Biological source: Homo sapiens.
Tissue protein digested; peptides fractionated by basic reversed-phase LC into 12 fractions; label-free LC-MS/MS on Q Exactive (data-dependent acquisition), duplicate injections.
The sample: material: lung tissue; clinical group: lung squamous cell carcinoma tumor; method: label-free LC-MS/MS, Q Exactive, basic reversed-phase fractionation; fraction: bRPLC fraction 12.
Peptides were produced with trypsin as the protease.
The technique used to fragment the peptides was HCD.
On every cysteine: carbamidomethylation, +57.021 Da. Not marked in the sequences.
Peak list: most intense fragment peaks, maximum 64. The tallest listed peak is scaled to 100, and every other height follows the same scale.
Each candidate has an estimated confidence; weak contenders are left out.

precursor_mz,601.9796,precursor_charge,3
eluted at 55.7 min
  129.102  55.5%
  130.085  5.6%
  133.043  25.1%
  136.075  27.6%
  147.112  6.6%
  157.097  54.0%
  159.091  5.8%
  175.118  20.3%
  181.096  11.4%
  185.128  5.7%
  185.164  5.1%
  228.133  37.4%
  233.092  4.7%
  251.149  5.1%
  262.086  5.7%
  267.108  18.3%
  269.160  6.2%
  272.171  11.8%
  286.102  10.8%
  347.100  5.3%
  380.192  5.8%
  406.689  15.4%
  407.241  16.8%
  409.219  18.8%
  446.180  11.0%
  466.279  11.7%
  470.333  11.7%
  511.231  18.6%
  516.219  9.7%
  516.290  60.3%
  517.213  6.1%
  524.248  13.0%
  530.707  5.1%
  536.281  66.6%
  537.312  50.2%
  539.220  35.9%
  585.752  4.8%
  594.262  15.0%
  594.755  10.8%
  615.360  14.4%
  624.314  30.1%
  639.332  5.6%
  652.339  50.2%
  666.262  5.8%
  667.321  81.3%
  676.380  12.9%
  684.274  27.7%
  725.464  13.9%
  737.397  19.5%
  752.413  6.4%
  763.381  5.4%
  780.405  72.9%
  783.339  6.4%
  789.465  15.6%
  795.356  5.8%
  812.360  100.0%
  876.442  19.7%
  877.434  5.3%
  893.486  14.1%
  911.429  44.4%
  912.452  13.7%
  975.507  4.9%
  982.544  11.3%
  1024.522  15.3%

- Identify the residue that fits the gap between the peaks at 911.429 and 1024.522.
  Peak-to-peak difference 113.093; matches leucine or isoleucine (L/I), residue mass 113.084.

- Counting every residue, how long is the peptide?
  Its length is 14 residues.

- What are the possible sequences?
  1. [+43.0058]-LLHEMILVCDAYRK, 0.99

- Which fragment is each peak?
  129.102 a1, 130.085 y1-NH3, 133.043 imm(C(cam)), 136.075 imm(Y), 147.112 y1, 157.097 b1, 251.149 int(LH), 267.108 int(HE), 269.160 y4^2+, 347.100 int(CDA), 380.192 int(LHE), 406.689 y6^2+, 407.241 b3, 466.279 y3, 511.231 int(LHEM), 536.281 b4, 537.312 y4, 652.339 y5, 667.321 b5, 752.413 a6, 780.405 b6, 893.486 b7, 911.429 y7, 1024.522 y8

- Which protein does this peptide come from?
  Coatomer subunit beta (COPB1, P53618), residues 94 to 107.

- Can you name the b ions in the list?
  b1, b3, b4, b5, b6 and b7.

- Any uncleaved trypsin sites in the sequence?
  Number missed: 1, directly after R13.